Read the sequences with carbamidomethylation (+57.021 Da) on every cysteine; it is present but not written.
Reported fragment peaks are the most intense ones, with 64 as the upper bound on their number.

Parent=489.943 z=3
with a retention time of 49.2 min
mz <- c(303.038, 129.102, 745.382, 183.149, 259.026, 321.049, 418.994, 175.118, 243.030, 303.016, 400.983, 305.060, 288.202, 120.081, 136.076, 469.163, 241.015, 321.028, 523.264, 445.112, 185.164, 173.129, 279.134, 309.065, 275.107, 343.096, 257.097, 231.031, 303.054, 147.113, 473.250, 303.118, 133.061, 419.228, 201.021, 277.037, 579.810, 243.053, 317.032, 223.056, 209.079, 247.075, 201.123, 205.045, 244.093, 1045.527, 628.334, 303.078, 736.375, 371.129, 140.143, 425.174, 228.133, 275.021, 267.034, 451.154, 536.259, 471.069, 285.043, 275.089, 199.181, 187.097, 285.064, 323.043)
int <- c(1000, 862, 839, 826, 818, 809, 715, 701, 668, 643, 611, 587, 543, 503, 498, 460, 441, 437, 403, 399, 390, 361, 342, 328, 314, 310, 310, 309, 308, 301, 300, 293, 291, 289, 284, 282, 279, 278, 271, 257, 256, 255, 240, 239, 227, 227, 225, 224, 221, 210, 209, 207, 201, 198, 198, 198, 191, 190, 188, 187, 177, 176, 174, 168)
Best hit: LVPIGDKPSSIADR (prob. 90%)
Modified residues: none
Chemical formula: C64H110N18O21
Share of listed intensity explained: 14%
Cleavages seen: 5 of 13
Species: Homo sapiens
Neutral mass: 1466.807 Da
Assignments:
ion	m/z
y1	175.118
a2	185.164
y12³⁺	419.228
y10²⁺	523.264
y11²⁺	579.810
y12²⁺	628.334
y7	745.382
y10	1045.527

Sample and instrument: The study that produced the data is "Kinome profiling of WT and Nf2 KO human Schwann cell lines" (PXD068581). Derived from Homo sapiens. Recorded for this sample: strain: hTERT ipn02.3 2lambda Schwann cell line; material: cultured Schwann cells; genotype: NF2 knockout; clone: NF2 knockout clone 3; medium: DMEM with 10% fetal bovine serum; extract: multiplexed kinase inhibitor bead (MIB) enrichment. Proteolysis: trypsin. The mass spectrometer used was Q Exactive HF, with HCD as the fragmentation method.